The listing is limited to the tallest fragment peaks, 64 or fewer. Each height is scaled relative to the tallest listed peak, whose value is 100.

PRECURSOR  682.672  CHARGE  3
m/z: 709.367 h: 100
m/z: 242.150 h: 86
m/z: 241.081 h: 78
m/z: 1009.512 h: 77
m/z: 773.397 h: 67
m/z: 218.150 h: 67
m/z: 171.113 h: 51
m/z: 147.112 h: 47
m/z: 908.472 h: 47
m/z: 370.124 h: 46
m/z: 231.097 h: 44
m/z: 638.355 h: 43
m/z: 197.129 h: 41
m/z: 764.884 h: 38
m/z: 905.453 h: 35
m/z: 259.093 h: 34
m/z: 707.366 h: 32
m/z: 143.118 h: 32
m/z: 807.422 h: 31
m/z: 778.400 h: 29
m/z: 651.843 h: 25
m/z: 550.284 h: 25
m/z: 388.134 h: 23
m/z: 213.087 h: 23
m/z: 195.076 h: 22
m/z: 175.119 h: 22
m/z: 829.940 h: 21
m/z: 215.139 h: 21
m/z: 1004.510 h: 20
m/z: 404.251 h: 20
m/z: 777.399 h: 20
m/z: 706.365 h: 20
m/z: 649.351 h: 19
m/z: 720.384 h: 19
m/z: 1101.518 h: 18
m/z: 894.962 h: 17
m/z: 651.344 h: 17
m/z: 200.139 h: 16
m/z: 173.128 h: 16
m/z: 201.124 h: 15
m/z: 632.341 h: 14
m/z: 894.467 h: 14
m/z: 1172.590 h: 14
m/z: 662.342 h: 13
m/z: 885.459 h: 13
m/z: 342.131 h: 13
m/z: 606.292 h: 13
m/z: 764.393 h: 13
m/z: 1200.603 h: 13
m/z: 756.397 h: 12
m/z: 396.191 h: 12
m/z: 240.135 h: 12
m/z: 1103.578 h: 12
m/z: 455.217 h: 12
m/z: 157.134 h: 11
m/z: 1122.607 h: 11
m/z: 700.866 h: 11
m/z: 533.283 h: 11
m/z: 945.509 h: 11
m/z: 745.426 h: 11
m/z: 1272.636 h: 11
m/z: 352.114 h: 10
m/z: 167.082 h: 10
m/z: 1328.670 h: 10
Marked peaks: 147.11 y1 +K, 218.15 y2 +A, 404.25 y4 +SV, 662.34 y6 +EE, 709.37 y13++, 773.40 y14++ +Q, 829.94 y15++ +I, 894.47 y16++ +E, 259.09 b2 +EE, 388.13 b3 +E, 200.14 y2-H2O, 201.12 y2-NH3, 764.39 y14-H2O++, 764.88 y14-NH3++, 885.46 y16-H2O++, 241.08 b2-H2O, 370.12 b3-H2O, 231.10 a2, 894.96 y16++ M+1
Hits:
1. EEEIQGSLQRVDEESVAK (confident)
Monoisotopic mass: 2044.9913 Da
Intensity explained: 40%
Backbone bonds with an ion: 8 of 17
Measured neutral mass: 2044.994 Da

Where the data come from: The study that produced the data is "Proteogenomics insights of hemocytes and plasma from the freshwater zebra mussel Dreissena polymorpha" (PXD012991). Sampled organism(s): Dreissena polymorpha. Proteins were proteolysed with trypsin. Spectra were acquired on Q Exactive.